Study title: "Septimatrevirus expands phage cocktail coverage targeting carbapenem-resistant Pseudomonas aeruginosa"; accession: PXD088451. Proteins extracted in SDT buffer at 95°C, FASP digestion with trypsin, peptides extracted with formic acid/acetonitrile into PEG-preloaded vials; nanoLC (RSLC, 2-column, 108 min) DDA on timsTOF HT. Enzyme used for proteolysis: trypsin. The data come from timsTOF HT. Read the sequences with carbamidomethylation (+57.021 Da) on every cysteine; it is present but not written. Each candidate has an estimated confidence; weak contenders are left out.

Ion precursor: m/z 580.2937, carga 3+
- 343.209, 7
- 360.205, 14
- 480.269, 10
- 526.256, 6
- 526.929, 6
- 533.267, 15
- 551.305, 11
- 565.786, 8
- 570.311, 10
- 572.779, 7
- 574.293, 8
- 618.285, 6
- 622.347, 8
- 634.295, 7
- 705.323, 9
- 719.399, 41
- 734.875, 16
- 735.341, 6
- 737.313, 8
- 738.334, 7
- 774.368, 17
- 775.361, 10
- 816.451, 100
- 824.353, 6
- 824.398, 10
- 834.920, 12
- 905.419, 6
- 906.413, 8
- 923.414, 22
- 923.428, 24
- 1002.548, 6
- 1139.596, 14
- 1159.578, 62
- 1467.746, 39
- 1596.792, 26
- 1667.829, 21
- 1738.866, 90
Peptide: AAEGEAAHSVPPAAHPAR
Est. probability: 0.99
Molecular formula: C74H115N25O24; Calculated monoisotopic mass: 1737.8547 Da; Intensity explained: 66%; Bonds covered: 12 of 17; Precursor neutral mass: 1737.859 Da; Residues whose order the peaks leave open: G4-A7, P16-R18
Assigned peaks:
ion	m/z
y3 +PAR	343.209
y4 +H	480.269
y5 +A	551.305
y6 +A	622.347
y7 +P	719.399
y7++	360.205
y8 +P	816.451
y10 +SV	1002.548
y11 +H	1139.596
y11++	570.311
y15	1467.746
y16 +E	1596.792
y17 +A	1667.829
b8	737.313
b9 +S	824.353
b10 +V	923.428
b10-H2O	905.419
precursor-H2O+++	574.293
precursor	1738.866